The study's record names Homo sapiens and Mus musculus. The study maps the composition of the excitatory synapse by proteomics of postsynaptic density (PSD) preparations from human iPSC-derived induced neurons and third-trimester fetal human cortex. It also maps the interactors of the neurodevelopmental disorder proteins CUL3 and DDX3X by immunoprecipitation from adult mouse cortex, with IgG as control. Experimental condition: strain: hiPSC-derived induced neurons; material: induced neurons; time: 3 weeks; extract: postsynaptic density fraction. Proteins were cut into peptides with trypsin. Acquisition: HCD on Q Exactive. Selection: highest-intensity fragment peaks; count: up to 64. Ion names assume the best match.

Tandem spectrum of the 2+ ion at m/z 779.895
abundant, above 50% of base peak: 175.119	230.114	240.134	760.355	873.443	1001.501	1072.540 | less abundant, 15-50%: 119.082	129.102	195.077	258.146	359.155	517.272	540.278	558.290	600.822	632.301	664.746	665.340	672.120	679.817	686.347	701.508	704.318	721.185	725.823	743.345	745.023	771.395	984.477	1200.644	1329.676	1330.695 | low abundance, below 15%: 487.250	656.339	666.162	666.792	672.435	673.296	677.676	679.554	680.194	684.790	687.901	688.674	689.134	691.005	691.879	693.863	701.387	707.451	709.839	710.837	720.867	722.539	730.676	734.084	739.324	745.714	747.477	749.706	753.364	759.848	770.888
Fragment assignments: {"175.119": "y1", "230.114": "b2", "240.134": "int EK-H2O", "258.146": "int EK", "359.155": "b3", "487.250": "b4", "517.272": "y4", "540.278": "b5-H2O", "558.290": "b5", "600.822": "y10²⁺", "632.301": "y5", "656.339": "y11-H2O²⁺", "665.340": "y11²⁺", "686.347": "b6", "760.355": "y6", "770.888": "parent-H2O²⁺", "771.395": "parent-H2O²⁺ M+1", "873.443": "y7", "984.477": "y8-NH3", "1001.501": "y8", "1072.540": "y9", "1200.644": "y10", "1329.676": "y11"}
Leading candidate: TQEKAQLQDLNDR
P(correct): 99%
Modified residues: none | Elemental formula: C63H107N21O25 | Share of listed intensity explained: 61% | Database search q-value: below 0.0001